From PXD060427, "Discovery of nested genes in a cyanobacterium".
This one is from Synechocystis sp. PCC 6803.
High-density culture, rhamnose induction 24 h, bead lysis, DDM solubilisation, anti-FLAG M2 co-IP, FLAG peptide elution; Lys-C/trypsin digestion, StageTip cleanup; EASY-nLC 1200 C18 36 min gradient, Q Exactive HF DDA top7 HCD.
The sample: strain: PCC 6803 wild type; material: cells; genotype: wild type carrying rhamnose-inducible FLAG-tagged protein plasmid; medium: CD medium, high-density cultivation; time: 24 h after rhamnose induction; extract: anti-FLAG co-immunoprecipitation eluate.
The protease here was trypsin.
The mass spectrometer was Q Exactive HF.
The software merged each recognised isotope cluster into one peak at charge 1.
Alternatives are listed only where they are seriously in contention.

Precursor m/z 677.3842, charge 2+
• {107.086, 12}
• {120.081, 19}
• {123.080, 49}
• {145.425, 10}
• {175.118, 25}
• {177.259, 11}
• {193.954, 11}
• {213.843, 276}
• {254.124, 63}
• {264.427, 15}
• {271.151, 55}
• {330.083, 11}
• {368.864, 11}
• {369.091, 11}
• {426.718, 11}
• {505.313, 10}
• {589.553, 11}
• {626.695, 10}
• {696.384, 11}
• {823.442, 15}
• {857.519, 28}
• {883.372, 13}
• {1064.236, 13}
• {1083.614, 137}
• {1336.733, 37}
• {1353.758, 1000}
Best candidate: NRPEVVQIVSGR, high, 90%
Mods: none; Elemental formula: C57H100N20O18; Intensity explained: 71%; Precursor neutral mass: 1352.754 Da
Fragment assignments: 175.118 y1+ +R; 857.519 y8+; 1083.614 y10+ +PE; 271.151 b2+ +NR; 823.442 b7+; 254.124 b2-NH3+; 1353.758 parent+